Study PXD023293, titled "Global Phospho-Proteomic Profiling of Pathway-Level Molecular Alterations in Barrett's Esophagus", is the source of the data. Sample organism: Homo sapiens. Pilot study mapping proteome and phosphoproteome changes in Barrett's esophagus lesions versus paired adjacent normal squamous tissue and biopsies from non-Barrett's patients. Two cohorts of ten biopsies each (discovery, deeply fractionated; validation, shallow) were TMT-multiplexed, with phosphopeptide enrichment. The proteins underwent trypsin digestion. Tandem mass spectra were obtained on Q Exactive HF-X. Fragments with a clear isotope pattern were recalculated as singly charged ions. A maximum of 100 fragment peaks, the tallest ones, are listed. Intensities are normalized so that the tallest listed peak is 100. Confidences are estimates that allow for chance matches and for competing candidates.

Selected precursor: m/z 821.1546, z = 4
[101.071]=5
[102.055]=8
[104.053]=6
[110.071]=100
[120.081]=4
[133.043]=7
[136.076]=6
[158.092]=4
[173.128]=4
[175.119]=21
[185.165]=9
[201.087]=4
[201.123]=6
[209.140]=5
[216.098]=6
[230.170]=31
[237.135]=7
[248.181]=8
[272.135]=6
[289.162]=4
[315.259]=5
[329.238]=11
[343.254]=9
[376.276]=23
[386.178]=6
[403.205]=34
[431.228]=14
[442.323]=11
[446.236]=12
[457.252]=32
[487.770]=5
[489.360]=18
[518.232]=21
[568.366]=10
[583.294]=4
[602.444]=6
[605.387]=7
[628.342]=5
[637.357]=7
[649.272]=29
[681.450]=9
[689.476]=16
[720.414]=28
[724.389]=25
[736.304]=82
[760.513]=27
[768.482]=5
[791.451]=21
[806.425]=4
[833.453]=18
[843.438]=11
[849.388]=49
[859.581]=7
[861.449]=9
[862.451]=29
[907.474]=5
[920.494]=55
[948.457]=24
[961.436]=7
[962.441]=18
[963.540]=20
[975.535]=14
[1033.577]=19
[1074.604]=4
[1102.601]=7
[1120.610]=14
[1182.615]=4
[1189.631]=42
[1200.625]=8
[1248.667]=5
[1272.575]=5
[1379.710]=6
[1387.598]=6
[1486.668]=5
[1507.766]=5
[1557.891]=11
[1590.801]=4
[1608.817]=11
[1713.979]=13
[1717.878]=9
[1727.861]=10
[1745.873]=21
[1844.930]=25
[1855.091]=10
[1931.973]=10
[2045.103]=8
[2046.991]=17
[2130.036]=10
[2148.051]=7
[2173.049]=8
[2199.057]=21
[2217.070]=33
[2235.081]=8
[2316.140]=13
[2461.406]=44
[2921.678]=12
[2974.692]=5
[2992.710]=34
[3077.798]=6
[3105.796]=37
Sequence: [TMT6plex]-VLYDAELSQMQTHVSDTSVVLSMDNNR
Conf.: firm
Modified residues: a TMT 6/10/11-plex tag on the N-terminus; Theoretical neutral mass: 3280.5907 Da; Precursor mass error: -0.4 ppm; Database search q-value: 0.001; From protein: Keratin, type II cytoskeletal 4 (KRT4, P19013); Position in protein: 274-300; Observed mass: 3280.589 Da; Order not shown by the fragments: none
Fragment assignments: y1 at 175.119, y2 at 289.162, y3 at 403.205, y4 at 518.232, y5 at 649.272, y6 at 736.304, y7 at 849.388, y8 at 948.457, b1 at 329.238, b2 at 442.323, b3 at 605.387, b4 at 720.414, b5 at 791.451, b6 at 920.494, b7 at 1033.577, b8 at 1120.610, b9 at 1248.667, b10 at 1379.710, b11 at 1507.766, b12 at 1608.817, b13 at 1745.873, b14 at 1844.930, b15 at 1931.973, b16 at 2046.991, b17 at 2148.051, b18 at 2235.081, y1-NH3 at 158.092, y2-NH3 at 272.135, y3-NH3 at 386.178, b8-H2O at 1102.601, b12-H2O at 1590.801, b13-H2O at 1727.861, b17-H2O at 2130.036, b18-H2O at 2217.070, b19-H2O at 2316.140, a13 at 1717.878, internal-LS-CO at 173.128, internal-AE at 201.087, internal-LS at 201.123, internal-HV-CO at 209.140, internal-SQ at 216.098, internal-HV at 237.135, imm Q at 101.071, imm E at 102.055, imm M at 104.053, imm H at 110.071, imm Y at 136.076, cleaved tag at 230.170